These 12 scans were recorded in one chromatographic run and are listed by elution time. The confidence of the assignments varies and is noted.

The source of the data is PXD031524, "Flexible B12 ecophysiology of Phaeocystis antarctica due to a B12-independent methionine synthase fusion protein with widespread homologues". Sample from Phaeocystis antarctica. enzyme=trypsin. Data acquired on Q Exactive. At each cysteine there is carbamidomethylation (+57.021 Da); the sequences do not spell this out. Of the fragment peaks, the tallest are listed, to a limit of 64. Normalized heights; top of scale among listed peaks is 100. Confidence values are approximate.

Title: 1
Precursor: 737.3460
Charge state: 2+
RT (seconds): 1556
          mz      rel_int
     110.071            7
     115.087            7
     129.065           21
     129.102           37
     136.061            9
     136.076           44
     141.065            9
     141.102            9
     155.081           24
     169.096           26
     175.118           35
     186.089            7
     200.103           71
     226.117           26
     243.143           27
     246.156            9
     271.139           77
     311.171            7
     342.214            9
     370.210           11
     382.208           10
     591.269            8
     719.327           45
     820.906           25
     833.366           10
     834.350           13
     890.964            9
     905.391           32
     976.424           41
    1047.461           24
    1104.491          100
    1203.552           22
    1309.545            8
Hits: {"GAAAVGAAADGASEEAR": "fairly high, 90%"}
Annotation: y12 = 1104.491 | b4 = 271.139 | b3 = 200.103 | y7 = 719.327 | y10 = 976.424 | y1 = 175.118 | y9 = 905.391 | a4 = 243.143 | y11 = 1047.461 | y13 = 1203.552 | b2 = 129.065 | y8 = 834.350 | b5 = 370.210 | y2 = 246.156 | a5 = 342.214 | y5 = 591.269

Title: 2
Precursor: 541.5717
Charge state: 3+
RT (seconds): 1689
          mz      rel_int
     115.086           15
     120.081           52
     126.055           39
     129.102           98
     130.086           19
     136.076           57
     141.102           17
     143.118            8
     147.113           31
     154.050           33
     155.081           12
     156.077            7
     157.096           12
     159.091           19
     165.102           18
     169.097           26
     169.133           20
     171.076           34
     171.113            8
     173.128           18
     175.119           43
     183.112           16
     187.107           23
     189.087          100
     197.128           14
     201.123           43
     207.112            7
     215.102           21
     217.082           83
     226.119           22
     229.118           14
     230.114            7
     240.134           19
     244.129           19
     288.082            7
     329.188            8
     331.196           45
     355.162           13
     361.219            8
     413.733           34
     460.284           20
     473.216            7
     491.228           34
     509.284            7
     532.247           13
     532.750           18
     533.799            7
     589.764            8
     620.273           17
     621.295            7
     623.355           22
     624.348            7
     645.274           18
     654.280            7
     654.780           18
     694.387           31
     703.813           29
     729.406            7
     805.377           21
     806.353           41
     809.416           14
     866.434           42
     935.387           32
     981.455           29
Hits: {"SEVEDKEWECPSK": "high, 99%"}
Annotation: a2 = 189.087 | y1-H2O = 129.102 | b2 = 217.082 | y3 = 331.196 | y6 = 806.353 | y4 = 491.228 | y7 = 935.387 | y1 = 147.113 | y11 2+ = 703.813 | y1-NH3 = 130.086 | immonium W = 159.091 | y10-H2O 2+ = 645.274 | y5 = 620.273 | y8 2+ = 532.247 | y3-H2O 2+ = 157.096 | y9 2+ = 589.764 | y10 2+ = 654.280 | y4-H2O = 473.216

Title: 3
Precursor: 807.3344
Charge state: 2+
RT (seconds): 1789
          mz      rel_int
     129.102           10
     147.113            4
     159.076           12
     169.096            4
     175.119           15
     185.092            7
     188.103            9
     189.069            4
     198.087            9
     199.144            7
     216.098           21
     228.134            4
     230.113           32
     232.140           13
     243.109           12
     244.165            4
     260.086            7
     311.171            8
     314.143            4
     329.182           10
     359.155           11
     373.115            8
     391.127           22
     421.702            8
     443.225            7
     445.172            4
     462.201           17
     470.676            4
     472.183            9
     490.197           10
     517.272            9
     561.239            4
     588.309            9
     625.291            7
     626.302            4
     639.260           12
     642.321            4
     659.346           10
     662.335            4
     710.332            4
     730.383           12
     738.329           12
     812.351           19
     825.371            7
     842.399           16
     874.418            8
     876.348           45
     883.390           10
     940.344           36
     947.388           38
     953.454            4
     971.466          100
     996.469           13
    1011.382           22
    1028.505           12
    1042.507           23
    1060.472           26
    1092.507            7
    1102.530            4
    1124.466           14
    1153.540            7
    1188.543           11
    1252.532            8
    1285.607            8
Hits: {"MGSDVIAPSDM[+15.9949]M[+15.9949]DGR": "high, 99%"}
Annotation: y8-CH4SO = 876.348 | y9-CH4SO = 947.388 | y8 = 940.344 | y10-CH4SO = 1060.472 | y9 = 1011.382 | b4 = 391.127 | a5 = 462.201 | y1 = 175.119 | y10 = 1124.466 | y2 = 232.140 | b5 = 490.197 | b5-H2O = 472.183 | b4-H2O = 373.115 | b2 = 189.069 | y8 2+ = 470.676
Apparently also in the isolation window: SAAMCSQM[+15.9949]AAANLDR, charge 2, m/z 806.85; its peaks: b2 = 159.076 | b3 = 230.113 | y4 = 517.272 | y5 = 588.309 | y6 = 659.346 | y7 = 730.383 | y10 = 1092.507 | y11 = 1252.532

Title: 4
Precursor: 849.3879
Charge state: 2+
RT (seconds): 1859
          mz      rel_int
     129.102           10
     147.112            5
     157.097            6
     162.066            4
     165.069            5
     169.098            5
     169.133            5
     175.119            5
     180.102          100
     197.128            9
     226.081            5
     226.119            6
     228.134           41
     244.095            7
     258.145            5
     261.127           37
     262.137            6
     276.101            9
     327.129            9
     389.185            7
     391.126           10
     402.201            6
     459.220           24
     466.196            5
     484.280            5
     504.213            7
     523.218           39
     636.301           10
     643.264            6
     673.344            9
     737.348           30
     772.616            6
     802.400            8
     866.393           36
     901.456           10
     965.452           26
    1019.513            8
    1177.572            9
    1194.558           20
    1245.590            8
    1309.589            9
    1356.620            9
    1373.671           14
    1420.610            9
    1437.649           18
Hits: {"IM[+15.9949]QDTQVETLGGM[+15.9949]DK": "high, 99%"}
Annotation: int. QV = 228.134 | y5 = 523.218 | b2 = 261.127 | y8 = 866.393 | y7 = 737.348 | y9 = 965.452 | y5-CH4SO = 459.220 | y11 = 1194.558 | y13 = 1437.649 | y1-H2O = 129.102 | y9-CH4SO = 901.456 | y6 = 636.301 | int. M[+15.9949]QD = 391.126 | int. M[+15.9949]Q = 276.101 | y13-NH3 = 1420.610 | b2-CH4SO = 197.128 | y12 = 1309.589 | y12-CH4SO = 1245.590 | b3 = 389.185 | b4 = 504.213 | y4-CH4SO = 402.201 | y2 = 262.137 | y4 = 466.196 | y1 = 147.112

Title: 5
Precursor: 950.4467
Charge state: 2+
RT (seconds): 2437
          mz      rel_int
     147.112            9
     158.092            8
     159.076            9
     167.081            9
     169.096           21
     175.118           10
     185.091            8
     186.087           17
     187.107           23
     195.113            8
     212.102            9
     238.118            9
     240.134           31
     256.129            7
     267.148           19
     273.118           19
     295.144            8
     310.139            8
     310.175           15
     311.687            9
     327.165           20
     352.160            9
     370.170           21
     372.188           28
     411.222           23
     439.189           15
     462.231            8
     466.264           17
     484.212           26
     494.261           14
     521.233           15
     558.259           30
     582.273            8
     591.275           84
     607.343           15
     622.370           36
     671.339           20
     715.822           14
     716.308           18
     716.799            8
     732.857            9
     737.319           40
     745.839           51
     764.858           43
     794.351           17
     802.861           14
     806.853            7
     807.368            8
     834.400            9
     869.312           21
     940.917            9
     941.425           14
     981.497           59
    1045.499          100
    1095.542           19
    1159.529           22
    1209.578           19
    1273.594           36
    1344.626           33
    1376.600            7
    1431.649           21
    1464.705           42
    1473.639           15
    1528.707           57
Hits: {"VSANPSANNPNYLM[+15.9949]TYK": "high, 99%"}
Annotation: y8 = 1045.499 | y8-CH4SO = 981.497 | y13 = 1528.707 | y13 2+ = 764.858 | y13-CH4SO = 1464.705 | y10 = 1273.594 | y11 = 1344.626 | b3-H2O = 240.134 | y4 = 558.259 | b4 = 372.188 | int. PSANN = 484.212 | b2 = 187.107 | y3 = 411.222 | y9 = 1159.529 | int. SANP = 370.170 | b2-H2O = 169.096 | y12 = 1431.649 | y5 = 671.339 | y10-CH4SO = 1209.578 | y9-CH4SO = 1095.542 | int. SAN = 273.118 | y5-CH4SO = 607.343 | y2 = 310.175 | parent-H2O 2+ = 941.425 | y4-CH4SO = 494.261 | y6 = 834.400 | y13-CH4SO 2+ = 732.857 | int. PSA-H2O = 238.118 | y1 = 147.112 | int. PSA = 256.129

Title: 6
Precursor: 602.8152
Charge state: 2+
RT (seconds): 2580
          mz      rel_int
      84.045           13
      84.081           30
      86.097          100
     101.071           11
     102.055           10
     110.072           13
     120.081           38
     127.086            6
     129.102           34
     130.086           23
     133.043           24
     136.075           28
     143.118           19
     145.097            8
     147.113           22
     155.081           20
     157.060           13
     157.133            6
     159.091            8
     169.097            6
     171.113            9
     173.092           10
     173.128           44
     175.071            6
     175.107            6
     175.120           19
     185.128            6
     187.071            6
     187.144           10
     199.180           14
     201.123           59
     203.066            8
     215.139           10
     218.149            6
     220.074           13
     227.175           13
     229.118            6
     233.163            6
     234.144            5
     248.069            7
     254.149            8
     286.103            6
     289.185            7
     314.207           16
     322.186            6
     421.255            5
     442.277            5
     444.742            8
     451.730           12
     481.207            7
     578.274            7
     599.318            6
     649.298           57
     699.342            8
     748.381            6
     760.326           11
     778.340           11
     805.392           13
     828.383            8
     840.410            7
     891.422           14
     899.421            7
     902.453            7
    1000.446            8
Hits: {"SLLLEPACSSK": "high, 99%"}
Annotation: immonium L/I = 86.097 | b2 = 201.123 | y6 = 649.298 | a2 = 173.128 | y1-H2O = 129.102 | immonium K-NH3 = 84.081 | immonium C(cam) = 133.043 | y1-NH3 = 130.086 | y1 = 147.113 | b3 = 314.207 | y8 = 891.422 | immonium E-H2O = 84.045 | y7-H2O = 760.326 | y7 = 778.340 | immonium E = 102.055 | y4 = 481.207 | y2 = 234.144

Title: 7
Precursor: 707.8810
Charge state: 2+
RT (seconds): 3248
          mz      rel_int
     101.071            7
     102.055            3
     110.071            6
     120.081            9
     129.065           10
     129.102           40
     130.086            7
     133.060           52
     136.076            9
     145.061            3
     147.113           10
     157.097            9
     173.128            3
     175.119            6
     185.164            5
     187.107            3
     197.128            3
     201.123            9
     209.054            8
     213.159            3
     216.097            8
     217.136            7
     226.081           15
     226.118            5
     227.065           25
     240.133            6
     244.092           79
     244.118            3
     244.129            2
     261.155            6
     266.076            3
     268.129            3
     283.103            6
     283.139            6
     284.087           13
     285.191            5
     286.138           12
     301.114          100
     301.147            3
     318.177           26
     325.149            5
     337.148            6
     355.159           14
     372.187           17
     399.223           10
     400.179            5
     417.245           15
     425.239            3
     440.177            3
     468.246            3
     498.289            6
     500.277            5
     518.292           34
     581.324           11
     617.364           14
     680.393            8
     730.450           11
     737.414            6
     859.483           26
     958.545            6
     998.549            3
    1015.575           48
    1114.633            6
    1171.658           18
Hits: {"ENGVLKELDLER": "fairly high, 90%"}
Annotation: b3 = 301.114 | b2 = 244.092 | y8 = 1015.575 | int. GV-CO = 129.102 | b2-NH3 = 227.065 | y10 = 1171.658 | a4 = 372.187 | b2-H2O = 226.081 | y3 = 417.245 | b3-NH3 = 284.087 | int. GV = 157.097 | a2 = 216.097 | y1 = 175.119 | b3-H2O = 283.103 | y9 = 1114.633 | int. VL-CO = 185.164 | b4 = 400.179 | a1 = 102.055 | y8-NH3 = 998.549 | int. VL = 213.159

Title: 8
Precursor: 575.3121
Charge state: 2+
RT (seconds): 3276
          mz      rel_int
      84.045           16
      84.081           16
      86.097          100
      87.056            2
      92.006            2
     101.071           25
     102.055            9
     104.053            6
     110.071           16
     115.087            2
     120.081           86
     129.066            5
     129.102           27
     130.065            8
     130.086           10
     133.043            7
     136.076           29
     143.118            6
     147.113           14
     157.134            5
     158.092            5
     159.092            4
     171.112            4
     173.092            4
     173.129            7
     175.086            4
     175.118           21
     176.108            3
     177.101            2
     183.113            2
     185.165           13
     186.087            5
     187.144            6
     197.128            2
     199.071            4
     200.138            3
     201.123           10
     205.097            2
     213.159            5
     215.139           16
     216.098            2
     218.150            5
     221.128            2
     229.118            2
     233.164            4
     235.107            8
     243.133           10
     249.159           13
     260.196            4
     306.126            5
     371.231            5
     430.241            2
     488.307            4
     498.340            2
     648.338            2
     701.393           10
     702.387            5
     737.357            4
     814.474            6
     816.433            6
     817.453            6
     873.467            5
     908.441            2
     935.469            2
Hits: {"FGQSELVELK": "high, 98%"}
Annotation: immonium L/I = 86.097 | immonium F = 120.081 | y1-H2O = 129.102 | immonium Q = 101.071 | immonium K-NH3 = 84.081 | immonium E-H2O = 84.045 | y1 = 147.113 | y1-NH3 = 130.086 | immonium E = 102.055 | y3-H2O = 371.231 | y2 = 260.196 | y4 = 488.307 | b2 = 205.097 | a2 = 177.101

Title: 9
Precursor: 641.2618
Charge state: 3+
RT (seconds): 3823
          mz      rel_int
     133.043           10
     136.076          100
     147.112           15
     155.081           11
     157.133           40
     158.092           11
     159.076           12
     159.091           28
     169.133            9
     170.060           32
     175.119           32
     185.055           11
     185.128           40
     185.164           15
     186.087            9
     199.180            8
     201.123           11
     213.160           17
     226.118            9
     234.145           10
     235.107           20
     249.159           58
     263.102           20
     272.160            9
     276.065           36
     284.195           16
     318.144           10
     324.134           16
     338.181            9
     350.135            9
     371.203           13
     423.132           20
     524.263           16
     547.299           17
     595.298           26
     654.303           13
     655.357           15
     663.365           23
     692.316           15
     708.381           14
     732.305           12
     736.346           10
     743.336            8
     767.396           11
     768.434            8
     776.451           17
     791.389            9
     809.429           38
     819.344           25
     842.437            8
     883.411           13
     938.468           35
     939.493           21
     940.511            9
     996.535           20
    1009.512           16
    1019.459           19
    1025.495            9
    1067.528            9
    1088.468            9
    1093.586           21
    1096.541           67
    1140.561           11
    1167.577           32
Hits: {"YICDFADEFM[+15.9949]QDHSK": "low, 60%"}
Annotation: immonium Y = 136.076 | a2 = 249.159 | y4-NH3 2+ = 235.107 | y1 = 147.112 | y3 = 371.203 | y2 = 234.145 | immonium C(cam) = 133.043 | y9-CH4SO = 1088.468

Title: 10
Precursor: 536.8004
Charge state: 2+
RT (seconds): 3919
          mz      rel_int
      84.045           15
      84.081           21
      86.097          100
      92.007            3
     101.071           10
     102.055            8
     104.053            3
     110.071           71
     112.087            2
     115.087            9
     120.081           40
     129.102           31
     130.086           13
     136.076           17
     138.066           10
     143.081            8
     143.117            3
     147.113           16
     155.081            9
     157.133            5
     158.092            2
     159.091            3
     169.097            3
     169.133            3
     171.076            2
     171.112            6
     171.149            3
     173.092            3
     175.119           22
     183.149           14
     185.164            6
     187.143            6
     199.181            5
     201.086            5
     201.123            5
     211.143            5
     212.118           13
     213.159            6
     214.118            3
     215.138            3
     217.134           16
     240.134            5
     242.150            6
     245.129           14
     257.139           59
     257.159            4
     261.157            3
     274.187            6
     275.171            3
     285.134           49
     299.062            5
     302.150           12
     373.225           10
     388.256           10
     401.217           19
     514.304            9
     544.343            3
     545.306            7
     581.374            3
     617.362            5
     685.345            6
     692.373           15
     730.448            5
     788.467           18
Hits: {"HFPFGVIQK": "high, 99%"}
Annotation: immonium L/I = 86.097 | immonium H = 110.071 | a2 = 257.139 | b2 = 285.134 | immonium F = 120.081 | y1-H2O = 129.102 | immonium K-NH3 = 84.081 | int. PFGV = 401.217 | y7 = 788.467 | int. FP-CO = 217.134 | y1 = 147.113 | immonium Q-NH3 = 84.045 | int. FP = 245.129 | y1-NH3 = 130.086 | int. PFG = 302.150 | y3 = 388.256 | immonium Q = 101.071 | int. PFGVI = 514.304 | int. VI = 213.159 | b6 = 685.345 | int. VI-CO = 185.164 | int. IQ = 242.150 | y2-H2O = 257.159 | y5 = 544.343 | y2 = 275.171

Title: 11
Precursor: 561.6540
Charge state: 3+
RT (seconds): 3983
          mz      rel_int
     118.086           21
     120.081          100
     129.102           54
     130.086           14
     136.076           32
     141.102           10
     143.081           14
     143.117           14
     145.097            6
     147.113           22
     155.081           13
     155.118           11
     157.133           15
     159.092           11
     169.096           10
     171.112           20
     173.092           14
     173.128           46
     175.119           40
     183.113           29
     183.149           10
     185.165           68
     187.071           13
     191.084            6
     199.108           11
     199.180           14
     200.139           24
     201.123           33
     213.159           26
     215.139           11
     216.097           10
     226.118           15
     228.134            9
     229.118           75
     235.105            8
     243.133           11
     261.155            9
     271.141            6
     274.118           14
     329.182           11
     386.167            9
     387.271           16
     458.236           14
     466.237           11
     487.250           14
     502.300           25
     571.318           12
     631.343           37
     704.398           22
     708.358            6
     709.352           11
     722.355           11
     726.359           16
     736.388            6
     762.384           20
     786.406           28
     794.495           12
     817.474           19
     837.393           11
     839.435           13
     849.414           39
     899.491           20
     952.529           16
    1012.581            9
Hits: {"LVATATNLISQLHSSK": "fairly high, 90%"}
Annotation: a2 = 185.165 | y1-H2O = 129.102 | y7 = 786.406 | b2 = 213.159 | y1 = 147.113 | y8 = 899.491 | y4 = 458.236 | y1-NH3 = 130.086 | y5 = 571.318 | y9 = 1012.581

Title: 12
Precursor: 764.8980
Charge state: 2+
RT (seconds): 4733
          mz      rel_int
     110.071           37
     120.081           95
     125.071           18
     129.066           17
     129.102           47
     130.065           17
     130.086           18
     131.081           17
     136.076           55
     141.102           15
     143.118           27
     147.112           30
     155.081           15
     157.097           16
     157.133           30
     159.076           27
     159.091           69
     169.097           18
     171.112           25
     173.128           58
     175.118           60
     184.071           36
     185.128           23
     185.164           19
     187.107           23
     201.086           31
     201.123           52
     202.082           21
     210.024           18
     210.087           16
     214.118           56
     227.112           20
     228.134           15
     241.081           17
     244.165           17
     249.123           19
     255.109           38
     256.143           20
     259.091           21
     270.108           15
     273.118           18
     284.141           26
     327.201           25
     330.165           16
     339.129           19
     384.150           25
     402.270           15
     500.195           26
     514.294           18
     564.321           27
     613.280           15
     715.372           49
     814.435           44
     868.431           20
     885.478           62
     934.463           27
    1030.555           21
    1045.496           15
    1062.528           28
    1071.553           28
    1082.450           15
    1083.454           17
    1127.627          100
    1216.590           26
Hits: {"GGSAEPSEADLLAALK": "fairly high, 90%"}
Annotation: y11 = 1127.627 | y1-H2O = 129.102 | b4-H2O = 255.109 | b3-H2O = 184.071 | y1 = 147.112 | y11 2+ = 564.321 | b5-H2O = 384.150 | b3 = 202.082 | y1-NH3 = 130.086 | b4 = 273.118 | y4 = 402.270
Apparently also in the isolation window: SLEEWAVSNPLER, charge 2, m/z 765.38; its peaks: y1 = 175.118 | b2 = 201.123 | b3 = 330.165 | y4 = 514.294 | y6 = 715.372 | y7 = 814.435 | y8 = 885.478 | y9 = 1071.553